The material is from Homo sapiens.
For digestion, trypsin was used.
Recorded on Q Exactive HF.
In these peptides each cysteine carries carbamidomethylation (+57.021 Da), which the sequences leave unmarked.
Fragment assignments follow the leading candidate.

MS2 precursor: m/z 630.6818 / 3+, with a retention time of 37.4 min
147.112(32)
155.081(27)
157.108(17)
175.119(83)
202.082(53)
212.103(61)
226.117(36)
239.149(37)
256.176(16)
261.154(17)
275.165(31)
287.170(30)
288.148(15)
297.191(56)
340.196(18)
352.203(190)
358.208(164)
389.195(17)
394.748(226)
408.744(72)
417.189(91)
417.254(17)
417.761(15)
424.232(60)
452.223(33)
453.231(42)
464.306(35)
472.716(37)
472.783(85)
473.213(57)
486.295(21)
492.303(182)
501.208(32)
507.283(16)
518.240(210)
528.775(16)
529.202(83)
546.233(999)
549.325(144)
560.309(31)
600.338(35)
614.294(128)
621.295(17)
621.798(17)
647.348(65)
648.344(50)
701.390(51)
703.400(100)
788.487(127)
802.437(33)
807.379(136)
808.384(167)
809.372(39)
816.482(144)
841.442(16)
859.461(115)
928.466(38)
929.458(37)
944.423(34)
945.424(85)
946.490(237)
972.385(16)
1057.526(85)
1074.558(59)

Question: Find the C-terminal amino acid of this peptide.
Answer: Lysine (K).

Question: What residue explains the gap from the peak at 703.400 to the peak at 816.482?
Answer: The two peaks differ by 113.082; this matches leucine or isoleucine (L/I), residue mass 113.084.

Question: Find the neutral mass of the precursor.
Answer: Take the m/z, subtract 1.00728, multiply what remains by 3, and you get 1889.024 Da.

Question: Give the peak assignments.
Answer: 147.112 (y1) | 261.154 (y2) | 358.208 (y3) | 486.295 (y4) | 600.338 (y5) | 701.390 (y6) | 802.437 (y7) | 859.461 (y8) | 946.490 (y9) | 1074.558 (y10) | 256.176 (b2) | 492.303 (b4) | 549.325 (b5) | 275.165 (b5^2) | 703.400 (b7) | 352.203 (b7^2) | 816.482 (b8) | 408.744 (b8^2) | 340.196 (y3-18) | 841.442 (y8-18) | 929.458 (y9-17) | 1057.526 (y10-17) | 528.775 (y10-18^2) | 239.149 (b2-17) | 507.283 (b10-18^2) | 464.306 (a4) | 788.487 (a8) | 212.103 (GPG internal)

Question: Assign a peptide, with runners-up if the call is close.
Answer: VRVHGPGIQSGTTNKPNK (very strong)

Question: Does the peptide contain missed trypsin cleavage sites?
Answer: The enzyme failed to cut after R2, giving a count of 1.

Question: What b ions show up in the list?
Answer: b2, b4, b5, b7 and b8.